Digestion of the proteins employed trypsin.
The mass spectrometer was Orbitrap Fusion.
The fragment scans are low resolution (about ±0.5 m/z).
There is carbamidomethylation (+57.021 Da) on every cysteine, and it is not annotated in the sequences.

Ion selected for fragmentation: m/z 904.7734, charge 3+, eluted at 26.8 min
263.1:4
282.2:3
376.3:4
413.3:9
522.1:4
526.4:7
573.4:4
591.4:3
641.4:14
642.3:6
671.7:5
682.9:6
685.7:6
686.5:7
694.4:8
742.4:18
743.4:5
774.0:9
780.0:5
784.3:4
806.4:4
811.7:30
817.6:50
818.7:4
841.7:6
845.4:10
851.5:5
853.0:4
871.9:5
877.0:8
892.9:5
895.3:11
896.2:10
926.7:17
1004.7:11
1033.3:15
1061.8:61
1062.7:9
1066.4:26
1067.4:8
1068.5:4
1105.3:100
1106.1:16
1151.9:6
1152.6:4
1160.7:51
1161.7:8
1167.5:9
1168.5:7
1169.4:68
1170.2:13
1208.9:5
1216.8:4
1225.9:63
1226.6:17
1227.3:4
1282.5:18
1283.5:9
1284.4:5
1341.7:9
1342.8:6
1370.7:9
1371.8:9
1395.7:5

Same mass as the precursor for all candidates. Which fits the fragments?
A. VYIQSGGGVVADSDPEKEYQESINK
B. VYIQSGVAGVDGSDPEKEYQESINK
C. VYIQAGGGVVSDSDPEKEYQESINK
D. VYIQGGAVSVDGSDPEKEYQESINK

Select A (VYIQSGGGVVADSDPEKEYQESINK). Matched b and y ions stand at 18 for A, 15 for B, 14 for C and 12 for D.

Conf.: 0.99
Annotation: 263.1 [b2], 376.3 [b3], 591.4 [b5], 817.6 [y23 3+], 871.9 [y24 3+], 877.0 [y15 2+], 926.7 [y16 2+], 1004.7 [y18 2+], 1033.3 [y19 2+], 1061.8 [y20 2+ or b20 2+], 1105.3 [y21 2+], 1169.4 [y22 2+], 1225.9 [y23 2+], 1226.6 [b23 2+]